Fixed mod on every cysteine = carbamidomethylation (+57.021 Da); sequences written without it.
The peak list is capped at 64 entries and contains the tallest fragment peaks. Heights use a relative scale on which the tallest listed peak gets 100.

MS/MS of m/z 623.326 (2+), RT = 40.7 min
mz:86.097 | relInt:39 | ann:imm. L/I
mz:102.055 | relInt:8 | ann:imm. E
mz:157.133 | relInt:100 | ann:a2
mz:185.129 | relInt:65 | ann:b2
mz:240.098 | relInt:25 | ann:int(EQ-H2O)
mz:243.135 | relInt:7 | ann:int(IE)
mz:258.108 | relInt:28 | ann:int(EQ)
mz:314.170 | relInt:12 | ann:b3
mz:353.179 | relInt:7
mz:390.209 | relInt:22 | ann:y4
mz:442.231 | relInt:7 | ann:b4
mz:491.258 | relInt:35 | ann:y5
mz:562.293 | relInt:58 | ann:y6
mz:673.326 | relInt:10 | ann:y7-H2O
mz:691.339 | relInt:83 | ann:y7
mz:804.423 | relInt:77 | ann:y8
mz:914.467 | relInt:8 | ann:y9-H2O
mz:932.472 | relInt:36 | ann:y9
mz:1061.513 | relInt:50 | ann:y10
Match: AIEQLEATGTGR (99%)
Modifications: none | Formula: C51H88N16O20 | Calculated monoisotopic mass: 1244.6361 Da | Protein: Leucine--tRNA ligase (leuS, A0A4Y4B777) | Precursor neutral mass: 1244.637 Da | Order taken from the database: A1-I2, G9-R12

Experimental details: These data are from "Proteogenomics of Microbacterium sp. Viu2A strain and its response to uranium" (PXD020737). The sample is from Microbacterium sp. The sample: strain: Viu2A. Protein digestion was performed with trypsin. Spectra from Q Exactive HF.